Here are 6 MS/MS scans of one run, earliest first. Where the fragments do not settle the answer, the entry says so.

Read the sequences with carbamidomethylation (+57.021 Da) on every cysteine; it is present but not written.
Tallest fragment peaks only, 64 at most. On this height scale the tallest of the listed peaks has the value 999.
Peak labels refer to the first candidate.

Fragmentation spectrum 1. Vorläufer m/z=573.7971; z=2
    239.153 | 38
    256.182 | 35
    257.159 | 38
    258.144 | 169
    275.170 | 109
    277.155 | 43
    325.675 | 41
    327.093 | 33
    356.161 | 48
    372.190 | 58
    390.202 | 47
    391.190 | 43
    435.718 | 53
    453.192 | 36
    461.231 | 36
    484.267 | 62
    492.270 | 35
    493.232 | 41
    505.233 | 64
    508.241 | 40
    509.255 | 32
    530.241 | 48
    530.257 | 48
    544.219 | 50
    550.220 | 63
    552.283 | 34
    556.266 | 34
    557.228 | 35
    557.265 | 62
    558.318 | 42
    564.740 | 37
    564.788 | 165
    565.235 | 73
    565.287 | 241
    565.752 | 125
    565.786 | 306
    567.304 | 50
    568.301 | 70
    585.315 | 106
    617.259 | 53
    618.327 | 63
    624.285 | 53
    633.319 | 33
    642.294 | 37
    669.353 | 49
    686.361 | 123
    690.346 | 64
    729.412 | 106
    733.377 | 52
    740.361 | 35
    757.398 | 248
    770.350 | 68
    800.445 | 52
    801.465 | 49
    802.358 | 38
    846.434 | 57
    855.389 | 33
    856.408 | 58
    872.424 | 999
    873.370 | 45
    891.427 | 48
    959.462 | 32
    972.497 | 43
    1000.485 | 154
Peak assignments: 872.424: b8 | 565.786: parent-NH3^2+i | 757.398: b7 | 565.287: parent-NH3^2 | 258.144: y2-NH3 | 564.788: parent-H2O^2 | 1000.485: b9 | 686.361: b6 | 275.170: y2 | 585.315: b5 | 484.267: b4 | 372.190: y3-H2O | 617.259: internal PMTTAD | 567.304: b5-H2O | 891.427: y8 | 390.202: y3 | 257.159: y2-H2O | 461.231: y4
Top hit: RVPMTTADQK
Confidence: confident
Other contenders: none close
Modified residues: none

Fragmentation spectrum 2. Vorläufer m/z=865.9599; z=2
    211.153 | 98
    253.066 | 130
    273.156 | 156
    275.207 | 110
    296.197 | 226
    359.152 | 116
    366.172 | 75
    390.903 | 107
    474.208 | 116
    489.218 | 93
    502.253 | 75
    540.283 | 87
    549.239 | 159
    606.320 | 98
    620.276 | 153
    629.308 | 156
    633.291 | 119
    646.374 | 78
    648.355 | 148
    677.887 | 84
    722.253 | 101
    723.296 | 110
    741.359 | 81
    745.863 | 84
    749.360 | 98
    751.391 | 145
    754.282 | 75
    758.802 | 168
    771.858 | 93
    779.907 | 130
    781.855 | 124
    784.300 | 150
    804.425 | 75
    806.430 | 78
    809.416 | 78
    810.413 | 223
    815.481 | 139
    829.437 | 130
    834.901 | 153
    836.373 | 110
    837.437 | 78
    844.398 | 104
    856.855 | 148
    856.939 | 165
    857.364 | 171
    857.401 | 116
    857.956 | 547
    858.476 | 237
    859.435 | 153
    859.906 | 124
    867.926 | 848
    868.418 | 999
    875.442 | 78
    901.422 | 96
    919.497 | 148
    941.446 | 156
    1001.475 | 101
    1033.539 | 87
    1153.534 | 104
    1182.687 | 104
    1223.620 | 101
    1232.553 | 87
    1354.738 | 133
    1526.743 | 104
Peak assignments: 549.239: b4 | 620.276: b5 | 1182.687: y12
Top hit: NRYDASVPVVVGEVAR
Confidence: possible
Other contenders: none close

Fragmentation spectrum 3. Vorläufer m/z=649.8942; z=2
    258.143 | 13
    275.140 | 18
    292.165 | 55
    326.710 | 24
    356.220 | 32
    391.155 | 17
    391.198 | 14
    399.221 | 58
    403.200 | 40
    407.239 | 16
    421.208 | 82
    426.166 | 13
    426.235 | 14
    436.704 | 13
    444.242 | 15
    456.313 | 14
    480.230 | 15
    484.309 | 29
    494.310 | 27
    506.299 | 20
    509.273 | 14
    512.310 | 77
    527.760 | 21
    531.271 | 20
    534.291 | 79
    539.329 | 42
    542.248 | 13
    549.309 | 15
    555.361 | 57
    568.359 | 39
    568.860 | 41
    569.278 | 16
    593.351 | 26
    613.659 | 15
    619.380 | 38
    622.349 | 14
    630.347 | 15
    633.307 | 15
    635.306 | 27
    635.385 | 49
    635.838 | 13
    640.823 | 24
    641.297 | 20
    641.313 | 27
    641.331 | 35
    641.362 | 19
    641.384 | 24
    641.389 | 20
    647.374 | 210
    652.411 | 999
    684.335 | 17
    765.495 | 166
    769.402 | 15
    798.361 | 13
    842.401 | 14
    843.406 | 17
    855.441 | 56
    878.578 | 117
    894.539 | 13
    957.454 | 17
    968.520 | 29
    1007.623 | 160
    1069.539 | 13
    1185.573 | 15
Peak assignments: 652.411: y6 | 647.374: b5 | 765.495: y7 | 1007.623: y9 | 878.578: y8 | 421.208: b3 | 534.291: b4 | 555.361: y5 | 292.165: b2 | 635.385: y6-NH3 | 568.860: y10^2+i | 403.200: b3-H2O | 568.359: y10^2 | 619.380: a5 | 356.220: internal ELL | 484.309: internal KELL | 326.710: y6^2 | 641.384: parent-NH3^2 | 506.299: b9^2 | 275.140: b2-NH3 | 630.347: b5-NH3 | 258.143: internal KE
Top hit: YKELLPPGIRI
Confidence: confident
Other contenders: none close
Modified residues: none
Protein match: N-acetyltransferase domain-containing protein (BB050_02401, A0A1G5JIS6)

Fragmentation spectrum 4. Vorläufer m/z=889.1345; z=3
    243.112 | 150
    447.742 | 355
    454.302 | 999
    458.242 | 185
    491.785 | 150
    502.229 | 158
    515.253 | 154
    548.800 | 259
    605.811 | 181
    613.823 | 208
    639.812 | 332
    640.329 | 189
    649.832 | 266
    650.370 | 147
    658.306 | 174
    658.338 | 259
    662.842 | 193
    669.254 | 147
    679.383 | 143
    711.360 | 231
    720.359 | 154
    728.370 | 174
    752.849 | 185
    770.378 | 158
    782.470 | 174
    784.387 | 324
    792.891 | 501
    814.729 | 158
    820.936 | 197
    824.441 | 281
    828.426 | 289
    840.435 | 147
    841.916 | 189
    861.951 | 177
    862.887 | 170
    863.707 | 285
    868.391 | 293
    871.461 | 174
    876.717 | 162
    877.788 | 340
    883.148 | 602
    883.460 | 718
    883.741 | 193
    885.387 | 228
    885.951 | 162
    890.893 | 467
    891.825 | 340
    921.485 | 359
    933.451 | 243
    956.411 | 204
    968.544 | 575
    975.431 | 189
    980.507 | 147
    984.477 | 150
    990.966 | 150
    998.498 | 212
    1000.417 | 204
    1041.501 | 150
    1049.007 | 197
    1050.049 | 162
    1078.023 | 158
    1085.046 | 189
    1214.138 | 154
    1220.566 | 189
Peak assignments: 454.302: y4 | 883.460: parent-NH3^3 | 968.544: y9 | 792.891: b16^2 | 921.485: y18^2 | 784.387: b16-NH3^2 | 828.426: y16^2 | 824.441: b8 | 933.451: b19-H2O^2 | 711.360: b7 | 782.470: y7 | 990.966: b20-NH3^2 | 1041.501: b21-NH3^2 | 840.435: b17-H2O^2
Top hit: IQHAGGFISVNTSGNTIDANTIPIPK
Confidence: probable
Other contenders: none close
Modified residues: none
Protein match: Succinate dehydrogenase/fumarate reductase iron-sulfur subunit (NU08_1658, A0A444W0C9)

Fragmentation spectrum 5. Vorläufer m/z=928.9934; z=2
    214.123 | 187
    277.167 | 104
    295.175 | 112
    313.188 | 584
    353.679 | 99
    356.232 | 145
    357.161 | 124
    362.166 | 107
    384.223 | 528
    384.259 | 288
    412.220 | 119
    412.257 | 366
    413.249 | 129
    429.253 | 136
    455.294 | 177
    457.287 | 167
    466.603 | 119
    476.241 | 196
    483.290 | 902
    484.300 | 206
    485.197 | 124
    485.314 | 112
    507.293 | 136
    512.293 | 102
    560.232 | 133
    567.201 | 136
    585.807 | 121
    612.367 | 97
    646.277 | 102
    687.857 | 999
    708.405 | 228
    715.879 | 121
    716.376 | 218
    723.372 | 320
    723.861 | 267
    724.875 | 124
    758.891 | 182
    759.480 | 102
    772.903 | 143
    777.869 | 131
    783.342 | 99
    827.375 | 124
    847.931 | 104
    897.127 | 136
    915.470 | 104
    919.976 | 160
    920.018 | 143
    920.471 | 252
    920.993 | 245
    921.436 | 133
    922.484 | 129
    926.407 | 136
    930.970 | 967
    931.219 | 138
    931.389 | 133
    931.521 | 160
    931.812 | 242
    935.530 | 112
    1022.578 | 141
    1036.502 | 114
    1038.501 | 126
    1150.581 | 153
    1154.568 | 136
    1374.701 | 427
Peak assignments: 687.857: y14^2 | 483.290: b5 | 313.188: b3 | 384.223: internal NVVA | 1374.701: y14 | 412.257: b4 | 723.372: y15^2 | 384.259: a4 | 920.471: parent-NH3^2 | 708.405: b8 | 214.123: b2 | 919.976: parent-H2O^2 | 356.232: y3-NH3 | 772.903: y16^2 | 413.249: y4-NH3 | 1036.502: y10 | 295.175: b3-H2O
Top hit: VNVVAPGAIETDFGGGVVR
Confidence: probable
Other contenders: none close
Modified residues: none

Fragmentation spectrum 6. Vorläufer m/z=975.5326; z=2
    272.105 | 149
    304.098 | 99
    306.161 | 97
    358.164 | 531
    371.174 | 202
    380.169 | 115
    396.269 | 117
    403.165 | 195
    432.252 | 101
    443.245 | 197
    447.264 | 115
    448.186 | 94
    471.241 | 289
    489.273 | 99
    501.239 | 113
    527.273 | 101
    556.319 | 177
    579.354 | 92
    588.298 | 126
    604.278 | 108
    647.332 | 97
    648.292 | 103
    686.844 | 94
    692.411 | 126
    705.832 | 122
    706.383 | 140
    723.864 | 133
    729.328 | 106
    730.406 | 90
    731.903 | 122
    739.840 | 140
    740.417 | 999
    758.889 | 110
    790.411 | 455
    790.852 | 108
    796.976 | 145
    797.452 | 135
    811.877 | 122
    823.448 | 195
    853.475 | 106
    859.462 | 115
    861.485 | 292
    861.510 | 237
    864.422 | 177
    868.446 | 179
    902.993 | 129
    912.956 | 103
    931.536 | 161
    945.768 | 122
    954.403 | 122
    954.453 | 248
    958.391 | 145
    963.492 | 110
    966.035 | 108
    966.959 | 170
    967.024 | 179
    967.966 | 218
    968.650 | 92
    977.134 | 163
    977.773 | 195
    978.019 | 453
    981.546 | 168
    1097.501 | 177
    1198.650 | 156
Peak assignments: 740.417: y13^2 | 358.164: b3 | 861.485: y15^2 | 471.241: b4 | 823.448: b8 | 967.024: parent-NH3^2 | 1198.650: y10 | 796.976: y14^2 | 731.903: y13-NH3^2
Top hit: IDEIPALAFDHNIILQK
Confidence: probable
Other contenders: none close
Modified residues: none

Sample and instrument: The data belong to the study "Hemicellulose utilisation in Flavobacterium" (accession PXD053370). The sample analysed here came from Flavobacterium sp. F52. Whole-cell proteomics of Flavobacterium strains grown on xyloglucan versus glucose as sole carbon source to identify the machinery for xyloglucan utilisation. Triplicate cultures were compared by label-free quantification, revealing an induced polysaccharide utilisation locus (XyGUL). Recorded for this sample: strain: DSM2064 (UW101); material: whole cells; medium: minimal A medium with xyloglucan. Protease used: trypsin. The data come from Orbitrap Fusion.